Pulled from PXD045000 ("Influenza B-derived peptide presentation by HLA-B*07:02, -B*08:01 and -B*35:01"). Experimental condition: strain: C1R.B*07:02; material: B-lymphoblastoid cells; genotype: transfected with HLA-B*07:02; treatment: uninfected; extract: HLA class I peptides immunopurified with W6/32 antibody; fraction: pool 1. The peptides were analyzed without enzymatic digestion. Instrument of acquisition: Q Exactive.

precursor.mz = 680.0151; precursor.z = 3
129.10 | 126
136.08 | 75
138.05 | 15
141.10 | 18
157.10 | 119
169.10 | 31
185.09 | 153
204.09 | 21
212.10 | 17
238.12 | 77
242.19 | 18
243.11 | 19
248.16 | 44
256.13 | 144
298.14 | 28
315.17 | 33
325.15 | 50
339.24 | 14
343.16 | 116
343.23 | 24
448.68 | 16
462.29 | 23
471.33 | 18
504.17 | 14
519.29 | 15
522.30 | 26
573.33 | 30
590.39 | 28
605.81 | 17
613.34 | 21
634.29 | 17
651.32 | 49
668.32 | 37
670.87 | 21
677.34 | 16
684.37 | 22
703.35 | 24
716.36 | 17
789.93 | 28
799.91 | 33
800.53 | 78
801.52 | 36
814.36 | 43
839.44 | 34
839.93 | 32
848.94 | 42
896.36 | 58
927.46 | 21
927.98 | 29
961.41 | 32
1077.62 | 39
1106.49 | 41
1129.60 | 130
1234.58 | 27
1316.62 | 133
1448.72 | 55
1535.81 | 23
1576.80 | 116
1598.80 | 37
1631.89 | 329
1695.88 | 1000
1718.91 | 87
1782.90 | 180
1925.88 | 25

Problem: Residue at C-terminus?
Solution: Threonine, symbol T.

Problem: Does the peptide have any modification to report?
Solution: Yep: oxidation on M9.

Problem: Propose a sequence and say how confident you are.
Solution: {"SPASPPNYM[Oxidation]YNPIKTLKT": "99%"}

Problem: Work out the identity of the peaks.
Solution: 136.08: Imm-Y, 141.10: PA-28 internal, 157.10: a2, 169.10: PA internal, 185.09: b2, 212.10: PN internal, 238.12: b3-18, 242.19: IK internal, 248.16: y2, 256.13: b3, 315.17: a4, 325.15: b4-18, 339.24: PIK internal, 343.16: b4, 343.23: y3-18, 462.29: y4, 471.33: KTLK internal, 590.39: y5, 634.29: b7-17, 651.32: b7, 799.91: y13^2, 800.53: y7, 814.36: b8, 839.44: y14-18^2, 839.93: y14-17^2, 927.46: y16^2, 961.41: b9, 1077.62: y9, 1598.80: y13, 1631.89: y14-64, 1695.88: y14, 1718.91: y15-64, 1782.90: y15